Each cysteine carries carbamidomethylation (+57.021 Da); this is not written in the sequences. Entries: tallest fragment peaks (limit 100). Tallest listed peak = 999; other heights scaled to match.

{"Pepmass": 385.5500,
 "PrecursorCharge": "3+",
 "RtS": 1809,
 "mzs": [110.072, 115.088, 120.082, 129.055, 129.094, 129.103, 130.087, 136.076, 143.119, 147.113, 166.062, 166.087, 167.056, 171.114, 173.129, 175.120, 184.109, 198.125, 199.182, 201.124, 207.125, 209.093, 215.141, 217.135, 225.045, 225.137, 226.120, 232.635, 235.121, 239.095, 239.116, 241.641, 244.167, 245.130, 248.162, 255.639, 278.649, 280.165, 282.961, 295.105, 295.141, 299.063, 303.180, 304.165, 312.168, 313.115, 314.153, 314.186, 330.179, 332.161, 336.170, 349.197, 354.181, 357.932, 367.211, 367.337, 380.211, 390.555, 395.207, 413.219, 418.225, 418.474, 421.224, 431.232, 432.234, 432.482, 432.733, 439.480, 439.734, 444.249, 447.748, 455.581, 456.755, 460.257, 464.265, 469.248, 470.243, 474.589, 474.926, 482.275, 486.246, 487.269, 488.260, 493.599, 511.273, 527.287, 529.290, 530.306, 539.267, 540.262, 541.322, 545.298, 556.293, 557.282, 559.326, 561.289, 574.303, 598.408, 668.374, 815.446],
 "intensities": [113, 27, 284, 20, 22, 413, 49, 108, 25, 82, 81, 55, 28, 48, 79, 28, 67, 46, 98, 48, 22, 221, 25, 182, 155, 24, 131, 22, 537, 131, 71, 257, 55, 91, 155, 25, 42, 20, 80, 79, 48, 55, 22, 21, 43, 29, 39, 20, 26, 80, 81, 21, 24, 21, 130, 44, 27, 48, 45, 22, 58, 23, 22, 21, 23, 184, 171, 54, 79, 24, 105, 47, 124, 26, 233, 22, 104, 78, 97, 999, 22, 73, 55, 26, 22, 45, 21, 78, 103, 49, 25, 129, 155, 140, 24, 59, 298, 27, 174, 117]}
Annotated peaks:
- y4, 482.28
- PH internal, 235.12
- y1-18, 129.10
- b5, 574.30
- imm. F, 120.08
- y4^2, 241.64
- y4-18, 464.27
- PF-28 internal, 217.14
- y6, 668.37
- b5-18, 556.29
- y2, 248.16
- b5-17, 557.28
- b2-17, 226.12
- y3-18, 367.21
- y8^2, 456.76
- y7, 815.45
- imm. H, 110.07
- y8-18^2, 447.75
- b4-17, 470.24
- PF internal, 245.13
- y1, 147.11
- PHT internal, 336.17
- PFS internal, 332.16
- b4, 487.27
- HT internal, 239.12
- y3-18^2, 184.11
- y1-17, 130.09
- b5-18^2, 278.65
- PFS-18 internal, 314.15
- KPFS internal, 460.26
- b2-18, 225.14
- PH-28 internal, 207.13
- SVPH internal, 421.22
- y4-18^2, 232.64
- PFSV internal, 431.23
Candidates, best first:
- NKPFSVPHTK, probability 99%
Modified residues: none
Precursor error: +3.3 ppm
Species: Homo sapiens
Precursor neutral mass: 1153.628 Da
Residues whose order the peaks leave open: N1-K2, P7-H8

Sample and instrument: Sample source (organism): Homo sapiens. Peptide fragmentation: HCD.